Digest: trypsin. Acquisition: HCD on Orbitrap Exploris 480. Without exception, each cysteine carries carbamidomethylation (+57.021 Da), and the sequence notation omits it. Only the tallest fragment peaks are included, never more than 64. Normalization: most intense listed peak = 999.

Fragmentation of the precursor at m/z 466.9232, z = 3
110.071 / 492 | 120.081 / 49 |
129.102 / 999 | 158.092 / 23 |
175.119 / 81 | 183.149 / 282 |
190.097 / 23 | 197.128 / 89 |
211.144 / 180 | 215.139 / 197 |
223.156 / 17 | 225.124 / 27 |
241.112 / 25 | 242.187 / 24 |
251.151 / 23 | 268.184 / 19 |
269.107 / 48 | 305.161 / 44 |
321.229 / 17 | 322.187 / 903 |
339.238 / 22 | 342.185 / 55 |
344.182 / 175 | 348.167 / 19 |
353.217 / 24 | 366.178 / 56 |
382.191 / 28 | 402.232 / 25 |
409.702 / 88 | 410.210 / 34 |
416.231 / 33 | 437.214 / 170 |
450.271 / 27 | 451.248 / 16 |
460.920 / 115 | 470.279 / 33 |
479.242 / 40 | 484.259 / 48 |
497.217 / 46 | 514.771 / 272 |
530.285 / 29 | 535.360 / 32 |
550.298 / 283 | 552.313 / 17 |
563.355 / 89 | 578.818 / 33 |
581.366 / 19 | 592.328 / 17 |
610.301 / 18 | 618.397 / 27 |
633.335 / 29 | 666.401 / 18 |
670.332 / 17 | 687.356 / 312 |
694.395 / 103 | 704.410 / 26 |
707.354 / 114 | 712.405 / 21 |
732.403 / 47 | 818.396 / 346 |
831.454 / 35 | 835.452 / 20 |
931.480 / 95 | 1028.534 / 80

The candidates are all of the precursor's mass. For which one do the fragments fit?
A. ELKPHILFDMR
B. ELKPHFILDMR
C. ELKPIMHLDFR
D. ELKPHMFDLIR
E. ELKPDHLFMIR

C

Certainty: near certain, 99%
Interpreted peaks:
y1+	175.12
y2+	322.19
y3+	437.21
y4+	550.30
y5+	687.36
y5++	344.18
y6+	818.40
y6++	409.70
y7+	931.48
y8+	1028.53
y8++	514.77
y9++	578.82
b5+	581.37
b6+	712.41
y1-NH3+	158.09
y2-NH3+	305.16
y5-NH3+	670.33
b2-H2O+	225.12
b3-H2O+	353.22
b4-H2O+	450.27
b5-H2O+	563.36
b6-H2O+	694.40
b7-H2O+	831.45
b7-H2O++	416.23
b9-H2O++	530.29
a2+	215.14
p-H2O+++	460.92
PI-CO internal	183.15
PI internal	211.14
HL-CO internal	223.16
MH-CO internal	241.11
LK internal	242.19
HL internal	251.15
MH internal	269.11
LKP internal	339.24
PIM internal	342.19
HLD internal	366.18
IMH internal	382.19
KPIM internal	470.28
PIMH internal	479.24
MHLD internal	497.22
PIMHL internal	592.33
PIMHLD internal	707.35
H immonium	110.07
F immonium	120.08